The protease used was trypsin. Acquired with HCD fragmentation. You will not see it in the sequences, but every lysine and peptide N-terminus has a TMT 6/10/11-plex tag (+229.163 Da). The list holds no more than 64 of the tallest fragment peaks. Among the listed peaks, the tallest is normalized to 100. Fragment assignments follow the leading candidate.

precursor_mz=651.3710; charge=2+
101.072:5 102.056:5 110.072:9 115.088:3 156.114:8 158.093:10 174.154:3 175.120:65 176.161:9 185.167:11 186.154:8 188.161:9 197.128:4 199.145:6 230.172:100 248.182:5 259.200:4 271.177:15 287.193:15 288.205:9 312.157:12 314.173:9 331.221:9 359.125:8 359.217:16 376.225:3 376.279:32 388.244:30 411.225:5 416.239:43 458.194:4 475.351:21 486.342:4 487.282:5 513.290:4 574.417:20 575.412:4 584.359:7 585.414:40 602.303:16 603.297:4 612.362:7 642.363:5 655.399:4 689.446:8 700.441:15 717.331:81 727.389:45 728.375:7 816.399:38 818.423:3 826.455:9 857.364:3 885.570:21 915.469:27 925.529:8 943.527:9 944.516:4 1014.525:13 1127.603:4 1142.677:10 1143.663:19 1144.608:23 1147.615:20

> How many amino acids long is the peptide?
9 amino acid residues.

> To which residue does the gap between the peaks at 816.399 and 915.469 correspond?
Observed difference: 99.070. Matching residue: valine (V). Residue mass: 99.068.

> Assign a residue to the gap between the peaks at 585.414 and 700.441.
That is a gap of 115.027, so it matches aspartate (D) (residue mass 115.027).

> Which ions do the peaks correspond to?
175.120 (y1), 288.205 (y2), 486.342 (y4), 585.414 (y5), 700.441 (y6), 943.527 (y8), 359.217 (b1), 602.303 (b3), 717.331 (b4), 816.399 (b5), 915.469 (b6), 158.093 (y1-NH3), 271.177 (y2-NH3), 331.221 (a1), 642.363 (p-H2O^2), 314.173 (internal-DVV), 359.125 (internal-QDD), 458.194 (internal-QDDV), 101.072 (imm Q), 102.056 (imm E), 230.172 (tag ion)

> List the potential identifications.
EQDDVVVIR [0.99]

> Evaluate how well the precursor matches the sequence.
Error +6.5 ppm vs. calculated m/z 651.3668.

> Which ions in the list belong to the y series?
y1, y2, y4, y5, y6 and y8.

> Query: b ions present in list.
b1, b3, b4, b5 and b6.

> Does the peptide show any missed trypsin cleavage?
Zero.